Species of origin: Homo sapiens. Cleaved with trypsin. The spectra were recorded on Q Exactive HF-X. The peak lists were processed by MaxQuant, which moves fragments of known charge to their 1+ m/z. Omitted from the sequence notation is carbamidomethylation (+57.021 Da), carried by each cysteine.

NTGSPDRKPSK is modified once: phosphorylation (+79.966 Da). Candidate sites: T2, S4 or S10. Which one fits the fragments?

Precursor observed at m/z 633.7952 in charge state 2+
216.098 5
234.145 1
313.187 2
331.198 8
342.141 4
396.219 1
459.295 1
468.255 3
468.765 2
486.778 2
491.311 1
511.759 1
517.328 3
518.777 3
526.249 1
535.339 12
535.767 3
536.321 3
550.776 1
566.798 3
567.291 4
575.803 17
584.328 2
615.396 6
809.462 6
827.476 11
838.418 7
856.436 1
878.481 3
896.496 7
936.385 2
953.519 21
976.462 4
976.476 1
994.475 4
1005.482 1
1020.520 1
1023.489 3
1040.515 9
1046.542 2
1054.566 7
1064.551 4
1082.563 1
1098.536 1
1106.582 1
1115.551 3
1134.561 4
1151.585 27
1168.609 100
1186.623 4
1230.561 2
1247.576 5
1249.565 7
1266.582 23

Ion(s) b2+ at 216.098, y9++ at 526.249 and y8+ at 994.475: match for S4, no match for T2. The site that agrees with y3+ at 331.198, y5+ at 615.396 and y7+ at 827.476 is S4 and not S10. The modification lies on S4, hence NTGS(+79.97)PDRKPSK.

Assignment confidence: confident, 99%
Labelled peaks: 234.145 is y2+ | 331.198 is y3+ | 459.295 is y4+ | 615.396 is y5+ | 827.476 is y7+ | 994.475 is y8+ | 526.249 is y9++ | 216.098 is b2+ | 936.385 is b8+ | 313.187 is y3-H2O+ | 809.462 is y7-H2O+ | 896.496 is y8-H3PO4+ | 976.462 is y8-H2O+ | 953.519 is y9-H3PO4+ | 1054.566 is y10-H3PO4+ | 342.141 is b4-H3PO4+ | 838.418 is b8-H3PO4+ | 511.759 is b10-H3PO4++ | 1266.582 is precursor+